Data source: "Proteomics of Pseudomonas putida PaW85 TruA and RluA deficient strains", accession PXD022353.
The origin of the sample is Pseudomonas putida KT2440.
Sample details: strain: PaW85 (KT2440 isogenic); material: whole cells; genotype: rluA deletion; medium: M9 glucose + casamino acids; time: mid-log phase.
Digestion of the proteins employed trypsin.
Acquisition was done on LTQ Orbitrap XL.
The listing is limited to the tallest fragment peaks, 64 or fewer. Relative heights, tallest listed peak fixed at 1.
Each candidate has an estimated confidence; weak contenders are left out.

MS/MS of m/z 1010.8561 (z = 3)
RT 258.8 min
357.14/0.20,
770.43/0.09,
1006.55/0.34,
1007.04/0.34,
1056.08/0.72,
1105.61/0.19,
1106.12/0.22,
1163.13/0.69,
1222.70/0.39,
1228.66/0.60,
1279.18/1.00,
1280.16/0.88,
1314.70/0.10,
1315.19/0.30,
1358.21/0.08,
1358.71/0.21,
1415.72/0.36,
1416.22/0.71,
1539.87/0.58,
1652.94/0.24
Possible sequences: {"VTDSATMDVVEMVLGGQVNKDIVNLINR": "strong, 90%"}
Modified residues: none | Formula: C128H220N36O44S2 | Intensity explained: 75% | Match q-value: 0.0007 | Measured neutral mass: 3029.546 Da
Peak assignments: y14^2+ = 770.43; y18^2+ = 1006.55; y19^2+ = 1056.08; y20^2+ = 1105.61; y21^2+ = 1163.13; y22^2+ = 1228.66; y23^2+ = 1279.18; y24^2+ = 1314.70; b25^2+ = 1315.19; y25^2+ = 1358.21; y25^2+ iso1 = 1358.71; y26^2+ = 1415.72; y26^2+ iso1 = 1416.22; y14 = 1539.87; y15 = 1652.94